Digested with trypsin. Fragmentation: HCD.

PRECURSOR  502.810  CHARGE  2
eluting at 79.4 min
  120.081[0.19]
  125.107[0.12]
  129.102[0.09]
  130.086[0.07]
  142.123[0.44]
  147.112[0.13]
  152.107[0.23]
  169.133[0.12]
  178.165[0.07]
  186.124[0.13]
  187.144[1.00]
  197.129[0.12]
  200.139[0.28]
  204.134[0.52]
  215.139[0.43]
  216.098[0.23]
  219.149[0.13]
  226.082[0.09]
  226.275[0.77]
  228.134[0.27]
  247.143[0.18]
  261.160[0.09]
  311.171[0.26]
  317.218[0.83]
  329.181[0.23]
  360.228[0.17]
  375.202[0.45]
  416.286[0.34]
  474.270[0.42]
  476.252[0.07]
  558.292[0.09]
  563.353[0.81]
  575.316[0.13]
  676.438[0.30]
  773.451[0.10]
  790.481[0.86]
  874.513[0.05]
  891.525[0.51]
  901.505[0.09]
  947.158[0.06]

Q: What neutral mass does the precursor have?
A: 1003.605 Da, found by subtracting 1.00728 from the m/z and multiplying the difference by 2.

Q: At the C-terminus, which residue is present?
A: Lysine, written K.

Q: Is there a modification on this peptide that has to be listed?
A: No, none.

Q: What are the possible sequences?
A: LTNIFVIGK
ID confidence: 99%

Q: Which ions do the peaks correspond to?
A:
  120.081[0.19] [imm(F)]
  125.107[0.12] [?]
  129.102[0.09] [y1-H2O]
  130.086[0.07] [y1-NH3]
  142.123[0.44] [?]
  147.112[0.13] [y1]
  152.107[0.23] [?]
  169.133[0.12] [?]
  178.165[0.07] [?]
  186.124[0.13] [y2-H2O]
  187.144[1.00] [a2]
  197.129[0.12] [b2-H2O]
  200.139[0.28] [internal NI-CO]
  204.134[0.52] [y2]
  215.139[0.43] [b2]
  216.098[0.23] [internal TN]
  219.149[0.13] [internal FV-CO]
  226.082[0.09] [?]
  226.275[0.77] [?]
  228.134[0.27] [internal NI]
  247.143[0.18] [internal FV]
  261.160[0.09] [internal IF]
  311.171[0.26] [b3-H2O]
  317.218[0.83] [y3]
  329.181[0.23] [b3]
  360.228[0.17] [internal IFV]
  375.202[0.45] [internal NIF]
  416.286[0.34] [y4]
  474.270[0.42] [internal NIFV]
  476.252[0.07] [internal TNIF]
  558.292[0.09] [?]
  563.353[0.81] [y5]
  575.316[0.13] [?]
  676.438[0.30] [y6]
  773.451[0.10] [y7-NH3]
  790.481[0.86] [y7]
  874.513[0.05] [?]
  891.525[0.51] [y8]
  901.505[0.09] [?]
  947.158[0.06] [?]

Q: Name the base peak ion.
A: Peak at m/z 187.144, assigned a2: the first 2 residues (LT), charge 1+, minus CO.

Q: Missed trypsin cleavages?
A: There are none.

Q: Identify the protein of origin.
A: 40S ribosomal protein S4 (CHLRE_06g308250v5, A8IMP6, Chlamydomonas reinhardtii), residues 222 to 230.